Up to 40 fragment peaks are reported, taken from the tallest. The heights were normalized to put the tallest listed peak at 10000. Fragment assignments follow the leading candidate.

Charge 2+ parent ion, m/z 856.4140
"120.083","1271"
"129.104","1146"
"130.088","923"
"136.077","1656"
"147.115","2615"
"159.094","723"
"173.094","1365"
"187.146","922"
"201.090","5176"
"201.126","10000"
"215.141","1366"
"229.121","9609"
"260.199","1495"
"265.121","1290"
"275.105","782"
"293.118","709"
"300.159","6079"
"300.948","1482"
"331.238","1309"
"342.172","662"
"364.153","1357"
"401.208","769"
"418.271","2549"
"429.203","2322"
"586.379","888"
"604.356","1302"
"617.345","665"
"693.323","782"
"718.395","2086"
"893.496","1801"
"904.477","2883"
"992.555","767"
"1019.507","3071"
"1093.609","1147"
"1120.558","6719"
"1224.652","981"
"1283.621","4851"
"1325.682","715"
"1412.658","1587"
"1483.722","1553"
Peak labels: none made
Sequences that fit: none found
Measured neutral mass: 1710.813 Da

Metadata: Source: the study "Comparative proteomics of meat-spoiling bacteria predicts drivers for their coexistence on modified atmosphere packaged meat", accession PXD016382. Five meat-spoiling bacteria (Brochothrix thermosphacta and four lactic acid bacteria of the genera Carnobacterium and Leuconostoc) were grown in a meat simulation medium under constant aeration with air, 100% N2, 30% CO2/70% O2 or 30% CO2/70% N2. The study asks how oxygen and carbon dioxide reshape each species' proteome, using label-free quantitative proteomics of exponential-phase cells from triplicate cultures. The sample: material: bacterial cells; medium: meat simulation medium; time: exponential growth phase. Digestion of the proteins employed trypsin. MS2 spectra: HCD, acquired on Q Exactive HF-X.